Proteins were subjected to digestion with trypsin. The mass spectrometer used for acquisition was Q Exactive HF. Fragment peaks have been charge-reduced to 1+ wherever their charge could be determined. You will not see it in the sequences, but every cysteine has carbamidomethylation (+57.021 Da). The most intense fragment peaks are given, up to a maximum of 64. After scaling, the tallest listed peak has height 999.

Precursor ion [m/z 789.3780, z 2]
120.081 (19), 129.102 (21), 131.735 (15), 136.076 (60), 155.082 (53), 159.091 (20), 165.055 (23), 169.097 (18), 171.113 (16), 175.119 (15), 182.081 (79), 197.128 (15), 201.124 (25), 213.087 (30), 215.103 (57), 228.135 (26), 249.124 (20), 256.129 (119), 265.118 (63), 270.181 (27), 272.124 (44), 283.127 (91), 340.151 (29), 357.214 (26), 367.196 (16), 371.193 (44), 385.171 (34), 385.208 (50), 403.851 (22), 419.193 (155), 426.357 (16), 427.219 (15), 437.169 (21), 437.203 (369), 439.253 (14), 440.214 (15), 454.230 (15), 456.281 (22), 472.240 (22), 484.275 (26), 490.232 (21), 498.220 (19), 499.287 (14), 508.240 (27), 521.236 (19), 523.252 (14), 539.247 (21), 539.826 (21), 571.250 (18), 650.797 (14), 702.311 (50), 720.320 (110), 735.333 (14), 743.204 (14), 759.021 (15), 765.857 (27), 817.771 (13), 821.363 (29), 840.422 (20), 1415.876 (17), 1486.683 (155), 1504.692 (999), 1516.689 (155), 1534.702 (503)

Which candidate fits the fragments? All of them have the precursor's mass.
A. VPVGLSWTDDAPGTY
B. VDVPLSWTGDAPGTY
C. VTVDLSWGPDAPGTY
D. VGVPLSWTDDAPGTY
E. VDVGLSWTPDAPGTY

Answer: E (VDVGLSWTPDAPGTY). Compare the matched b and y ions: 6 for A, 6 for B, 7 for C, 5 for D and 10 for E.

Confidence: 0.99
Fragment annotation:
ion	m/z
imm(Y)	136.076
imm(W)	159.091
y1	182.081
b2	215.103
int PGT	256.129
y2-H2O	265.118
int VGL	270.181
int DVG	272.124
y2	283.127
y3	340.151
int VGLS	357.214
b4	371.193
int TPDA	385.171
int DVGL	385.208
y4-H2O	419.193
y4	437.203
a5	456.281
b5	484.275
y5-H2O	490.232
y5	508.240
int PDAPGT	539.247
y7-H2O	702.311
y7	720.320
y8	821.363
b8-H2O	840.422